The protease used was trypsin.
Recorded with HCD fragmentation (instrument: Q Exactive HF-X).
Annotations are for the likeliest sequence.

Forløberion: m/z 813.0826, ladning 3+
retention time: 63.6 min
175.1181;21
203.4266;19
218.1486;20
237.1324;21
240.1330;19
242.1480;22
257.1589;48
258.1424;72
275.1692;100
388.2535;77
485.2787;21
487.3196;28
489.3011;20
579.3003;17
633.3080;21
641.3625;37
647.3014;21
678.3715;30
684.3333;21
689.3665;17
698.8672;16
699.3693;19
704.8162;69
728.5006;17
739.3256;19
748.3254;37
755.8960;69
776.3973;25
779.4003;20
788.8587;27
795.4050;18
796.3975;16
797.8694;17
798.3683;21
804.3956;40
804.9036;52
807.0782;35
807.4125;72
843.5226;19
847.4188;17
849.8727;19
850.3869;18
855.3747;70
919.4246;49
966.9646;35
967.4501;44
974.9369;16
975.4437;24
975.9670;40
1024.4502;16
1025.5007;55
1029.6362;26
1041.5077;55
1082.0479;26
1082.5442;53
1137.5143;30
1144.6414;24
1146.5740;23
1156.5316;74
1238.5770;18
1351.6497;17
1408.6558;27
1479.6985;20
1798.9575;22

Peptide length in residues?
21 residues in total.

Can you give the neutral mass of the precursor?
The value is 2436.226 Da, the product of (m/z − 1.00728) and 3.

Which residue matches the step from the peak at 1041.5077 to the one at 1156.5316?
It works out to 115.0239, which fits aspartate (D) (residue mass 115.0269).

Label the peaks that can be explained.
275.1692 y2 +QK, 388.2535 y3 +I, 487.3196 y4 +V, 728.5006 y6 +KI, 843.5226 y7 +D, 1029.6362 y9 +SV, 1144.6414 y10 +D, 641.3625 y11^2 +H, 698.8672 y12^2 +D, 579.3003 b5, 678.3715 b6 +V, 1041.5077 b9 +TFD, 1156.5316 b10 +D, 647.3014 b11^2 +H, 704.8162 b12^2 +D, 748.3254 b13^2 +S, 797.8694 b14^2 +V, 855.3747 b15^2 +D, 919.4246 b16^2 +K, 975.9670 b17^2 +I, 1025.5007 b18^2 +V, 1082.0479 b19^2 +I, 257.1589 y2-18, 258.1424 y2-17, 739.3256 b13-18^2, 788.8587 b14-18^2, 966.9646 b17-18^2, 967.4501 b17-17^2, 807.0782 p-18^3, 807.4125 p-17^3, 242.1480 int(IQ), 699.3693 y12^2 isotope, 798.3683 b14^2 isotope, 1082.5442 b19^2 isotope

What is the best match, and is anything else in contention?
RGFAFVTFDDHDSVDKIVIQK, 90%
Probable second peptide in the scan: DREGFFTNGLTLGAK (2+, m/z 813.42): 218.1486 y2, 489.3011 y5, 1024.4502 b9, 1238.5770 b11, 1351.6497 b12